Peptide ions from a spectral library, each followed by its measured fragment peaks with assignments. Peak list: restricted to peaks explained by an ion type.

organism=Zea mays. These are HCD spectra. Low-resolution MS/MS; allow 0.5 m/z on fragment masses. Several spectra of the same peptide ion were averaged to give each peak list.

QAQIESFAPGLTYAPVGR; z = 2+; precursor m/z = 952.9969
200.14(10) <b2>,
310.25(11) <b3-H2O>,
413.33(3) <a4>,
423.30(7) <b4-H2O>,
424.28(14) <b4-NH3>,
425.27(4) <b4-NH3 M+1>,
428.35(19) <y4>,
429.31(5) <y4 M+1>,
441.33(6) <b4>,
570.44(5) <b5>,
786.55(3) <b7-H2O>,
876.62(4) <y8>,
1030.66(100) <y10>,
1031.64(55) <y10 M+1>,
1101.70(33) <y11>,
1102.69(23) <y11 M+1>,
1248.73(17) <y12>,
1249.79(13) <y12 M+1>,
1335.78(27) <y13>,
1336.80(23) <y13 M+1>,
1577.94(11) <y15>,
1578.92(11) <y15 M+1>
Chance of being right: 99%

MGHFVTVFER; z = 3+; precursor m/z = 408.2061
326.20(100) <b3 or y5++>,
445.30(41) <a4>,
456.27(4) <b4-NH3>,
473.26(42) <b4>,
550.38(83) <y4>,
651.45(61) <y5>,
652.47(13) <y5 M+1>,
673.41(16) <b6>,
879.64(7) <y7-H2O>
Chance of being right: 99%

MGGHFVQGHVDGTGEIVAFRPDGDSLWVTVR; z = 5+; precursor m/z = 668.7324
159.05(66) <imm. W>,
175.14(25) <y1>,
355.21(10) <a4>,
375.28(56) <y3>,
376.26(10) <y3 M+1>,
383.17(13) <b4>,
474.43(79) <y4>,
475.39(17) <y4 M+1>,
476.40(25) <b9++>,
502.24(10) <a5>,
530.36(14) <b5>,
583.57(22) <b11++>,
629.41(16) <b6>,
660.52(80) <y5>,
661.48(34) <y5 M+1>,
691.01(20) <b14++>,
746.60(14) <b15-H2O++>,
755.63(100) <b15++>,
774.66(19) <y13++>,
810.21(65) <y14++>,
812.12(29) <b16++>,
814.45(9) <b8>,
859.74(46) <y15++>,
860.57(19) <y7>,
951.49(9) <b9>,
1032.65(9) <y9>,
1240.73(12) <b24++>,
1284.39(11) <b25++>
Chance of being right: 99%

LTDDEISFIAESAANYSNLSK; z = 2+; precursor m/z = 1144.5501
461.27(53) <y4>,
546.34(20) <a5>,
548.39(43) <y5>,
556.31(26) <b5-H2O>,
711.49(26) <y6>,
808.48(15) <y7-NH3>,
825.51(31) <y7>,
896.52(36) <y8>,
897.53(18) <y8 M+1>,
903.52(16) <b8-H2O>,
967.57(27) <y9>,
1054.59(58) <y10>,
1165.63(8) <y11-H2O>,
1166.62(8) <y11-NH3>,
1183.64(40) <y11>,
1184.61(21) <y11 M+1>,
1237.68(12) <y12-NH3>,
1254.66(100) <y12>,
1255.66(58) <y12 M+1>,
1367.77(48) <y13>,
1368.78(32) <y13 M+1>,
1514.83(23) <y14>,
1515.86(16) <y14 M+1>,
1601.88(46) <y15>,
1602.90(36) <y15 M+1>
Chance of being right: 99%